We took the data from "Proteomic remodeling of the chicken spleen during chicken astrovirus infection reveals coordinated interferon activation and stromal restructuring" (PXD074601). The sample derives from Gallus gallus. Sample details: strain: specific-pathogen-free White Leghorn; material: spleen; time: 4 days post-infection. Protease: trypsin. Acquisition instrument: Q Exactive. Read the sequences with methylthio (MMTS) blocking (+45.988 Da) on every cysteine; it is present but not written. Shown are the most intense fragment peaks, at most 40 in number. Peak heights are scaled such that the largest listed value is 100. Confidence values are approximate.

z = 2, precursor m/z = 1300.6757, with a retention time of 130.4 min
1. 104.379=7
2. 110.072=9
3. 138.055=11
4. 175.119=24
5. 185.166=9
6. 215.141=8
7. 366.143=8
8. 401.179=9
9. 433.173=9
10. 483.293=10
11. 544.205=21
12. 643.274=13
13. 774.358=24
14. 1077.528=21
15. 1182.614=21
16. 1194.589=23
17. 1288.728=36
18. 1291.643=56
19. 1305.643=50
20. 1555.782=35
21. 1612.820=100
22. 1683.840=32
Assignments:
mz,ion
110.072,H immonium
175.119,y1
185.166,a2
1077.528,y9
1194.589,y21 2+
1305.643,y11
1555.782,y13
1683.840,y14
Assignment: VISTTTNSIQHIVETEESLETLR (prob. 90%)
Chemical formula: C110H186N30O42
Calculated mass: 2599.3341 Da
Mass error: +1.1 ppm
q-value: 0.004
Order not fixed by the main ion series: V1-I2, S3-I9, H11-I12, V13-E14, T15-L22